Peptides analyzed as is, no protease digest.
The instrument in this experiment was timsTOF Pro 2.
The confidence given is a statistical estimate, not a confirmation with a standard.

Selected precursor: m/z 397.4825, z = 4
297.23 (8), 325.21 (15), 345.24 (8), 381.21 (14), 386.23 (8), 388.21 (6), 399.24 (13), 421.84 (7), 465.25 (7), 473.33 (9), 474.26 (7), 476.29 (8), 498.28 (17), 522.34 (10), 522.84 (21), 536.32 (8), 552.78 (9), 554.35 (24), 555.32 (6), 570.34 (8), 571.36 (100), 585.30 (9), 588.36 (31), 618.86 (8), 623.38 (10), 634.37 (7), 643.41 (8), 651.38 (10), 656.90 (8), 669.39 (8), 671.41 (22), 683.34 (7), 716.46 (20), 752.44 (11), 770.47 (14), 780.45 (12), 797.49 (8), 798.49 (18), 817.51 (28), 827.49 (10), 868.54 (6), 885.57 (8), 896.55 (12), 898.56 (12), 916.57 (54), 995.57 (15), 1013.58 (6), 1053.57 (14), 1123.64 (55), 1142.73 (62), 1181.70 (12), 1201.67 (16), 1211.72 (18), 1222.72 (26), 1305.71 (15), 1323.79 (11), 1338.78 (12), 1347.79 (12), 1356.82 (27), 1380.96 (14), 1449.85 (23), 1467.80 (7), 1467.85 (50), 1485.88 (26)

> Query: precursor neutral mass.
It is 1585.901 Da, since (m/z − 1.00728) × 4 gives that value.

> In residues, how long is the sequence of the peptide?
Residue count: 14.

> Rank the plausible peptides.
  TESKPKVTKDKVVK (confidence 90%)

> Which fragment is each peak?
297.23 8 none
325.21 15 none
345.24 8 y3
381.21 14 none
386.23 8 none
388.21 6 none
399.24 13 none
421.84 7 none
465.25 7 none
473.33 9 y4
474.26 7 none
476.29 8 none
498.28 17 none
522.34 10 none
522.84 21 y9^2
536.32 8 none
552.78 9 none
554.35 24 none
555.32 6 none
570.34 8 y5-H2O
571.36 100 y10^2
585.30 9 none
588.36 31 y5
618.86 8 none
623.38 10 none
634.37 7 none
643.41 8 none
651.38 10 none
656.90 8 none
669.39 8 internal-PKVTKD
671.41 22 b12^2
683.34 7 none
716.46 20 y6
752.44 11 b7-H2O
770.47 14 none
780.45 12 none
797.49 8 none
798.49 18 none
817.51 28 y7
827.49 10 none
868.54 6 none
885.57 8 none
896.55 12 none
898.56 12 y8-H2O
916.57 54 y8
995.57 15 none
1013.58 6 none
1053.57 14 none
1123.64 55 none
1142.73 62 none
1181.70 12 none
1201.67 16 none
1211.72 18 none
1222.72 26 none
1305.71 15 none
1323.79 11 b12-H2O
1338.78 12 y12-H2O
1347.79 12 none
1356.82 27 y12
1380.96 14 none
1449.85 23 none
1467.80 7 none
1467.85 50 y13-H2O
1485.88 26 y13